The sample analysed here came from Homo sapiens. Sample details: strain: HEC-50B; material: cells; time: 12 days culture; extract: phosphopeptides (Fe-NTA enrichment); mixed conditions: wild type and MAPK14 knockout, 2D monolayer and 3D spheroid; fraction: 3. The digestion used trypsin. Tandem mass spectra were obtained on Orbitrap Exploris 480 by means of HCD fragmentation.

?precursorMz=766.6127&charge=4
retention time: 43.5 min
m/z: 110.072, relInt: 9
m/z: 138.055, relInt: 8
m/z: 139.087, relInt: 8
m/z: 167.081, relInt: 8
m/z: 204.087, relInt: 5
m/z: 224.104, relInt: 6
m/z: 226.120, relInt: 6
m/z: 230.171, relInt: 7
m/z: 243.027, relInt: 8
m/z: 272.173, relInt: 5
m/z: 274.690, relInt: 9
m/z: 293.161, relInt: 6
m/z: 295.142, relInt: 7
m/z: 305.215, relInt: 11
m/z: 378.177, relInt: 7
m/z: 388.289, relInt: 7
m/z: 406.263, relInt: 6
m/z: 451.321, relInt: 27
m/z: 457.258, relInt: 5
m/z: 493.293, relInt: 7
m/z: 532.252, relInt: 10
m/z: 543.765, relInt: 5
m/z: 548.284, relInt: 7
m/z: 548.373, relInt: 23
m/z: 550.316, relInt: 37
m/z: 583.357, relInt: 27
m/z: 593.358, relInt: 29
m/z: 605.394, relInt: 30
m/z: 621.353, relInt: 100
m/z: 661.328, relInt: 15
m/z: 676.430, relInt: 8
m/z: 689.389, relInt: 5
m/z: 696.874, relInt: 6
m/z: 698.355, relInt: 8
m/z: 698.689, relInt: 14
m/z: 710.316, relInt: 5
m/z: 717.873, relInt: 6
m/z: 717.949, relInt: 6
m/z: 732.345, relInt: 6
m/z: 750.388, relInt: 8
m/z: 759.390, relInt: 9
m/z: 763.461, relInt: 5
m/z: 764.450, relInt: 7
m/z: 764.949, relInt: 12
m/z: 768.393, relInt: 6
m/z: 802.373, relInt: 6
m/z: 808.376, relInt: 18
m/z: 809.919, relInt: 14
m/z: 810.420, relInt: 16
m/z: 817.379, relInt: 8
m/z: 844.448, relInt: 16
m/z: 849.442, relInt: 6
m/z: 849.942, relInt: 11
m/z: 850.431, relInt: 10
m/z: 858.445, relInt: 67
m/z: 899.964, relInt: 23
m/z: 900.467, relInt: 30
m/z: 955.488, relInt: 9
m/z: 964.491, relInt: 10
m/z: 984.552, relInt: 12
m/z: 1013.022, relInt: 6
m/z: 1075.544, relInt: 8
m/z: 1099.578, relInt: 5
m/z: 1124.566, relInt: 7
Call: (+304.21)-TSGAPGS(+79.97)PQT(+79.97)PPERHDSGGSLPLTPR (confidence 0.99)
Elemental formula: C117[13C]7H202N36[15N]2O48P2
Intensity explained: 53%
Cleavages seen: 11 of 25
Source protein: Protein HEXIM2 (HEXIM2, Q96MH2)
Species: Homo sapiens
Residues whose order the peaks leave open: P5-T10, P12-E13, R14-H15, S17-L21, P22-T24, P25-R26
Fragment annotation:
| m/z | ion |
|---|---|
| 110.072 | Imm-H |
| 226.120 | internal PQ |
| 272.173 | y2 |
| 305.215 | whole tag |
| 406.263 | b1 |
| 493.293 | b2 |
| 550.316 | b3 |
| 583.357 | y5 |
| 593.358 | a4 |
| 621.353 | b4 |
| 696.874 | y13^2 |
| 732.345 | internal PPERHD |
| 809.919 | y15^2 |
| 810.420 | y15^2 iso1 |
| 844.448 | b7-H3PO4 |
| 849.442 | y16-H2O^2 |
| 849.942 | y16-H2O^2 iso1 |
| 858.445 | y16^2 |
| 899.964 | y17-H3PO4^2 |
| 900.467 | y17-H3PO4^2 iso1 |
| 984.552 | y10 |
| 1099.578 | y11 |